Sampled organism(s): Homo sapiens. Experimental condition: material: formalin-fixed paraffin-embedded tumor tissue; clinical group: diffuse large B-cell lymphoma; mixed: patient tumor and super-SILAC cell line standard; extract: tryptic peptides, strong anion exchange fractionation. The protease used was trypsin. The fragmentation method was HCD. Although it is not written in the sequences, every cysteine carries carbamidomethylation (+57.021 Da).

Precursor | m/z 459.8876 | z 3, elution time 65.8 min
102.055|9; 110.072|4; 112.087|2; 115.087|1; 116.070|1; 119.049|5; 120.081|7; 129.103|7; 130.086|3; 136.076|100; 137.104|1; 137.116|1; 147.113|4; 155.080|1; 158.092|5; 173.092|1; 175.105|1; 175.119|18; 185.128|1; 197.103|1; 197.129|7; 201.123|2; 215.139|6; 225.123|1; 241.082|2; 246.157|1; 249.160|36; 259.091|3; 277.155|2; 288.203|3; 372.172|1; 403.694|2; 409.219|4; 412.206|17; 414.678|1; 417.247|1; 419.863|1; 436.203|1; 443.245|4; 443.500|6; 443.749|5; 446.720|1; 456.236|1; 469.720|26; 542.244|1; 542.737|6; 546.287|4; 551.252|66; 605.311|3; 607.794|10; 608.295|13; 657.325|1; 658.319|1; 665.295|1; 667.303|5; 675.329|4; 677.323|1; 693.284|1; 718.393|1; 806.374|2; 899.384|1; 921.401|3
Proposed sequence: YIYN(deam)REEYAR (prob. 99%)
PTMs: deamidation on N4; Chemical formula: C62H88N16O20; Theoretical neutral mass: 1376.6361 Da; Bond coverage: 8 of 9; Order not fixed by the main ion series: none
Labelled peaks: immonium E = 102.055, immonium R-17 = 112.087, immonium Y = 136.076, y1-17 = 158.092, y1 = 175.119, int EE-18 = 241.082, y2 = 246.157, a2 = 249.160, int EE = 259.091, b2 = 277.155, y6-17^2 = 403.694, y3 = 409.219, y6^2 = 412.206, y7^2 = 469.720, y8-18^2 = 542.244, y8-17^2 = 542.737, y8^2 = 551.252, y9^2 = 607.794, y9^2+i = 608.295, y5 = 667.303, y6-17 = 806.374, y7-17 = 921.401